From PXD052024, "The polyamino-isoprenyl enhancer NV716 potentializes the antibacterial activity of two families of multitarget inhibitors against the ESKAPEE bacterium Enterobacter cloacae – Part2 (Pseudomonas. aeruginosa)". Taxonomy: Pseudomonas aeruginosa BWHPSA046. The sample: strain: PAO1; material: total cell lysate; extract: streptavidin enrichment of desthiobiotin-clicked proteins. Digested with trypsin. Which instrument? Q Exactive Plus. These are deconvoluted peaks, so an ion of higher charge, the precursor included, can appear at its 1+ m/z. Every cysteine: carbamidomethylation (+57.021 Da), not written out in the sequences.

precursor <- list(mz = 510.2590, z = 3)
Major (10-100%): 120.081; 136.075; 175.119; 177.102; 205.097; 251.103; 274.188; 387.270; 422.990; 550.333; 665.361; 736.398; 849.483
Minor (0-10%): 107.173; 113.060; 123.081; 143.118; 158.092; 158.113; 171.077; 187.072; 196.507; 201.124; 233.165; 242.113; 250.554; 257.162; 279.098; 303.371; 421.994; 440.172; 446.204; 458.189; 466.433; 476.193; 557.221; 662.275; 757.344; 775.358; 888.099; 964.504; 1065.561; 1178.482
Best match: GFSTATDLADYLVR - almost certain
Modifications: none
Chemical formula: C68H105N17O23
Calculated monoisotopic mass: 1527.7569 Da
Precursor error: -1.1 ppm
Explained intensity: 81%
Backbone bonds with an ion: 10 of 13
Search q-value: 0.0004
From protein: Argininosuccinate lyase (argH, P50987)
Neutral mass: 1527.755 Da
Ion assignments: 665.361 y5, 736.398 y6, 120.081 imm(F), 177.102 a2, 550.333 y4, 136.075 imm(Y), 387.270 y3, 175.119 y1, 274.188 y2, 205.097 b2, 251.103 int. DY-CO, 849.483 y7, 775.358 b8-H2O, 964.504 y8, 1065.561 y9, 446.204 b5-H2O, 662.275 b7-H2O, 257.162 y2-NH3, 187.072 int. AD, 279.098 int. DY, 158.092 y1-NH3